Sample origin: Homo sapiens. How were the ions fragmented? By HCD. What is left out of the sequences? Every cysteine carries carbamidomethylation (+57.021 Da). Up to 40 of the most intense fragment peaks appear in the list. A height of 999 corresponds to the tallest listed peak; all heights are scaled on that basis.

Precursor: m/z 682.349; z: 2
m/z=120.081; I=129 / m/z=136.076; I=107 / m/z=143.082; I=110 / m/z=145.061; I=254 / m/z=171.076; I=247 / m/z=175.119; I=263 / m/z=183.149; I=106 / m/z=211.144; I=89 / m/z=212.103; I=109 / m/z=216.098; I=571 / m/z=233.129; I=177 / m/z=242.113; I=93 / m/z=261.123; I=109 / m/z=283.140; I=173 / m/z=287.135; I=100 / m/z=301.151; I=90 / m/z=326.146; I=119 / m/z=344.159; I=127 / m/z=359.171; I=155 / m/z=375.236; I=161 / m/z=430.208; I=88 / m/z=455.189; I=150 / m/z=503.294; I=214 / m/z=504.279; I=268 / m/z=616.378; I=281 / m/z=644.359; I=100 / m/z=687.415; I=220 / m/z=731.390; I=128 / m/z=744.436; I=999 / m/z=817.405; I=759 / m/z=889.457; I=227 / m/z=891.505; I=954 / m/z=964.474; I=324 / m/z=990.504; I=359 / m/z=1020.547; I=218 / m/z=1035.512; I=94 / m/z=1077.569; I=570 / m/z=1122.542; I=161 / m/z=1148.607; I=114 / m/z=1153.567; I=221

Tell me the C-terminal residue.
The residue is arginine (R).

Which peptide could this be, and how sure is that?
1. SGAAGEFGALQTVR: 0.90

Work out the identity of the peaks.
y1	175.119
y3	375.236
y4	503.294
y5	616.378
y6	687.415
y7	744.436
y8	891.505
y9	1020.547
y10	1077.569
y11	1148.607
b2	145.061
b3	216.098
b4	287.135
b5	344.159
b5-H2O	326.146
b6-H2O	455.189
int. AA	143.082
immonium F	120.081

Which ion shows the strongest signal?
The peak at m/z 744.436 is assigned to y7, which represents the last 7 residues (GALQTVR), charge 1+.

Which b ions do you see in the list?
b2, b3, b4 and b5.

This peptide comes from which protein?
Arylsulfatase G (ARSG, Q96EG1), residues 411 to 424.

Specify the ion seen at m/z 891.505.
It is y8 at m/z 891.505: the last 8 residues (FGALQTVR), charge 1+.